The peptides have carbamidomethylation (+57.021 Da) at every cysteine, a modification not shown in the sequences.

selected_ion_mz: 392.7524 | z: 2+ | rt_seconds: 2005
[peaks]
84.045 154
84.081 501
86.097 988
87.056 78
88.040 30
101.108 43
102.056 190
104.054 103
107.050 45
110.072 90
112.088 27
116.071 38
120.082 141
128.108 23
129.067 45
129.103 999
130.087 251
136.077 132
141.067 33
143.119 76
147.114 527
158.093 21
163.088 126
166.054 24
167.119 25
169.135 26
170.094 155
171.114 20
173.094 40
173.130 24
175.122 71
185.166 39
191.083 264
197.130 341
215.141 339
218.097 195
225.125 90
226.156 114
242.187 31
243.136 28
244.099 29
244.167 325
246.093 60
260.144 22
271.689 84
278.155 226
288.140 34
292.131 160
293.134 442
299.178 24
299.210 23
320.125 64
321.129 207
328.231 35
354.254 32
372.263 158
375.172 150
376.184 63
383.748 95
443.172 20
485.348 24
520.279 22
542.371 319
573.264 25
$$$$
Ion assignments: 147.114 y1 +K, 244.167 y2 +P, 372.263 y3 +K, 485.348 y4 +L, 542.371 y5 +G, 271.689 y5^2, 328.231 y6^2 +L, 243.136 b2 +EL, 129.103 y1-18, 130.087 y1-17, 226.156 y2-18, 354.254 y3-18, 225.125 b2-18, 102.056 a1, 215.141 a2, 383.748 p-18^2, 299.210 int GLK, 84.045 immonium E-18, 84.081 immonium K-17, 86.097 immonium L/I, 101.108 immonium K
Possible peptides: {"ELGLKPK": 0.99}
Mods: none | Chemical formula: C36H65N9O10 | Calculated mass: 783.4854 Da | Error: +6.1 ppm | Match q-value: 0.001 | Neutral mass: 783.490 Da | Residues the ladder does not order: none

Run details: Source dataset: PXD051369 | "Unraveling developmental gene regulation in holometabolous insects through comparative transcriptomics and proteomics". The sample under study is from Bombyx mori. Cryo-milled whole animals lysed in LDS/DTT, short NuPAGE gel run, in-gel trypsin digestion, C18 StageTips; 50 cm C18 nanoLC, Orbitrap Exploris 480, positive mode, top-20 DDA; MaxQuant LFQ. Conditions of this sample: material: whole animal; time: egg, freshly laid (white); stage: egg. The protease used was trypsin. Instrument: Orbitrap Exploris 480; fragmentation: HCD.